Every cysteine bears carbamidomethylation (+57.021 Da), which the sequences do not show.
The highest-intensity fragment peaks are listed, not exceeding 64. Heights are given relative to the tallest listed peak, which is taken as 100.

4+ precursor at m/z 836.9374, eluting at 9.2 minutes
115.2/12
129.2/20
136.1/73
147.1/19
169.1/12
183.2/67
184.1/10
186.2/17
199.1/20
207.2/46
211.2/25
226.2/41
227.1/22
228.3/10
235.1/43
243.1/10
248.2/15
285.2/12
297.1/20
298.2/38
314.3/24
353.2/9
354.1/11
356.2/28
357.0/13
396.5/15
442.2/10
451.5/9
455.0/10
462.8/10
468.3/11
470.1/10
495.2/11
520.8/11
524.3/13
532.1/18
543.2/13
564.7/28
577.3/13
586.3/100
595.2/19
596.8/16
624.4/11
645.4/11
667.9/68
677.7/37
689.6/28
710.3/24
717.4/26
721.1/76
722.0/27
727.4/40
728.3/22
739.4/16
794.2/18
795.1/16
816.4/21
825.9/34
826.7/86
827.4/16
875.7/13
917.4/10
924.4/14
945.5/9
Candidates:
* NKENLQPQSSGVQGQVPISPEPLQRPEM[Oxidation]LK | high, 90%
Mods: oxidation on M28 | Chemical formula: C143H238N42O48S | Precursor mass error: +0.3 ppm | Share of listed intensity explained: 24% | Bonds covered: 8 of 29 | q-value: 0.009 | Observed mass: 3343.720 Da | Order taken from the database: N1-K2, E3-Q6, P7-Q15, P17-I18, P20-L23, Q24-L29
Peak identities: 129.2 [y1-H2O+], 147.1 [y1+], 226.2 [b2-NH3+], 243.1 [b2+], 354.1 [b3-H2O+], 468.3 [b4-H2O+], 677.7 [y11++], 710.3 [b6-NH3+], 721.1 [y12++], 727.4 [b6+], 728.3 [b6+ M+1], 825.9 [y14++], 875.7 [y15++], 917.4 [y7+]

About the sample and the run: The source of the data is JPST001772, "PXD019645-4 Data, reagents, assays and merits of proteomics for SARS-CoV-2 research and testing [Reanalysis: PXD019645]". The peptides come from proteins digested with trypsin. Run on Orbitrap Fusion Lumos. Low-resolution MS/MS; allow 0.5 m/z on fragment masses.